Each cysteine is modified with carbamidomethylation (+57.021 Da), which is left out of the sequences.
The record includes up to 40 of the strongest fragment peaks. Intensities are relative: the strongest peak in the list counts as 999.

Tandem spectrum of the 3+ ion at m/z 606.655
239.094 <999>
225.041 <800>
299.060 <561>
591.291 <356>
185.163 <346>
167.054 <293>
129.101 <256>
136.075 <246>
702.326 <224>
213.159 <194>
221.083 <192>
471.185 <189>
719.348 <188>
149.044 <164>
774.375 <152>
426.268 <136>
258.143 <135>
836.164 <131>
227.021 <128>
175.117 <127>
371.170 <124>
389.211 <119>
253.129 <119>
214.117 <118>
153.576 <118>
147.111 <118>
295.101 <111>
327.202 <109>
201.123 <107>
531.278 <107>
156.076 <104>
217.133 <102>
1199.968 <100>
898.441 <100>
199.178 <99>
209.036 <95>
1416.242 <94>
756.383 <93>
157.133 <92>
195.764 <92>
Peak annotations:
147.111 y(1) +K
389.211 y(3) +NQ
591.291 y(5) +AM
719.348 y(6) +Q
213.159 b(2) +VL
426.268 b(4) +VN
129.101 y(1)-H2O
258.143 y(2)-NH3
702.326 y(6)-NH3
185.163 a(2)
327.202 LVN internal
Proposed peptide: VLVNLFDNAIQAMNQK (90%)
Bonds covered: 6 of 15
From protein: histidine kinase (NITMOv2_1112, A0A0K2G9B4)
Location: 671-686
Species: Nitrospira moscoviensis
Neutral mass: 1816.943 Da
Residues the ladder does not order: V1-L2, V3-N4, L5-I10, A12-M13, N14-Q15

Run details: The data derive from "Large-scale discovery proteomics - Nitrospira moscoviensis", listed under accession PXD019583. The origin of the sample is Nitrospira moscoviensis. The sample: run type: fraction series; strain: M-1; genome: NZ_CP011801.1; material: cells; medium: NOB mineral salts medium with nitrite; setting: membrane bioreactor, steady state; extract: soluble protein fraction, high pH reversed-phase fractionated; fraction: high pH fraction 8. Digest: trypsin. Recorded on Q Exactive.